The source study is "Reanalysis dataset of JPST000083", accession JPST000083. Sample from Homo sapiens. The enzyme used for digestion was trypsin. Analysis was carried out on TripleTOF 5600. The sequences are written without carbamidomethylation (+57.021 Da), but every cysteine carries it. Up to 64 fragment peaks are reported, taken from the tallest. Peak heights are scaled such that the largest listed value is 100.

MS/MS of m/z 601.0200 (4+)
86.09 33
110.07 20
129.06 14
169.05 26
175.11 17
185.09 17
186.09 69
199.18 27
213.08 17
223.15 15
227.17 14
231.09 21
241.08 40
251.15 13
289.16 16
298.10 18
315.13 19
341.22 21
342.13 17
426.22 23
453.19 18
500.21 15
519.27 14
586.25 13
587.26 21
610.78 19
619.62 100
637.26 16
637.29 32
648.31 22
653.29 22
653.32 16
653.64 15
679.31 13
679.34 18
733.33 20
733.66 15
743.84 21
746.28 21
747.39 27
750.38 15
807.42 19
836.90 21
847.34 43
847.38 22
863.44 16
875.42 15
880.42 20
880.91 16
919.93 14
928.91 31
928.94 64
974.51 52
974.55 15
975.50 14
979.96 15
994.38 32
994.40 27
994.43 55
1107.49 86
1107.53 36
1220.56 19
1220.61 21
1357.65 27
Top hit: GQEETPSWEHILFTCCHNR - 99%
Modified residues: only the fixed ones; Formula: C102H149N31O33S2; Calculated monoisotopic mass: 2400.0375 Da; Mass error: +5.6 ppm; Intensity explained: 46%; Protein match: 5'(3')-deoxyribonucleotidase, cytosolic type (NT5C, Q8TCD5); Observed mass: 2400.051 Da; Residues the ladder does not order: G1-Q2, S7-W8, N18-R19
Matched peaks: 86.09 [imm. L/I] | 185.09 [internal PS] | 186.09 [b2] | 223.15 [internal HI-CO] | 251.15 [internal HI] | 289.16 [y2] | 298.10 [b3-NH3] | 315.13 [b3] | 426.22 [y3] | 453.19 [internal WEH] | 500.21 [internal PSWE] | 586.25 [y4] | 587.26 [y13 3+] | 610.78 [y9 2+] | 619.62 [y14 3+] | 653.29 [y15 3+] | 679.31 [y10 2+] | 743.84 [y11 2+] | 746.28 [y5] | 847.34 [y6] | 919.93 [y14-H2O 2+] | 928.91 [y14 2+] | 994.40 [y7] | 1107.49 [y8] | 1220.56 [y9] | 1357.65 [y10]